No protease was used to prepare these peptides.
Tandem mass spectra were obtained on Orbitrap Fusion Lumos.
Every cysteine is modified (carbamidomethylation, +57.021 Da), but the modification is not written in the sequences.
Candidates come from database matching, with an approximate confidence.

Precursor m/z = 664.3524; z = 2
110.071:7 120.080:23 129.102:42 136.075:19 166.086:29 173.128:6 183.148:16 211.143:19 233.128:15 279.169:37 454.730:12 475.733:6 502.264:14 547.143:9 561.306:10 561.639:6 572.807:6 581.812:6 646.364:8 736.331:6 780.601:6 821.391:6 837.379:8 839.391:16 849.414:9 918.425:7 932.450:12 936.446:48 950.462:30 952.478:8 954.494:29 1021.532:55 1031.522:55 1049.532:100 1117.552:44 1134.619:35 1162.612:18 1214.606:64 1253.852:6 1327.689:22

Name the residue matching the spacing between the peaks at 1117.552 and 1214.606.
A difference of 97.054 is observed; it matches proline (P), residue mass 97.053.

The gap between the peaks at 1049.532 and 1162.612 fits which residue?
Gap 113.080: leucine or isoleucine (L/I), residue mass 113.084.

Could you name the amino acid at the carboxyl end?
That is phenylalanine (F).

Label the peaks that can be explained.
1049.532 -> b9; 1214.606 -> y10; 1021.532 -> a9; 1031.522 -> b9-H2O; 1117.552 -> y9; 279.169 -> y2; 1134.619 -> a10; 950.462 -> b8; 166.086 -> y1; 954.494 -> y8; 120.080 -> F immonium; 1327.689 -> precursor; 211.143 -> b2; 136.075 -> Y immonium; 1162.612 -> b10; 183.148 -> a2; 932.450 -> b8-H2O; 849.414 -> b7; 475.733 -> b8++; 736.331 -> int. PYSEKM; 581.812 -> b10++; 572.807 -> b10-H2O++

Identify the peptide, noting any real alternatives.
LPYSEKMTVLF (confidence 0.99)

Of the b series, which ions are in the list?
b2, b7, b8, b9 and b10.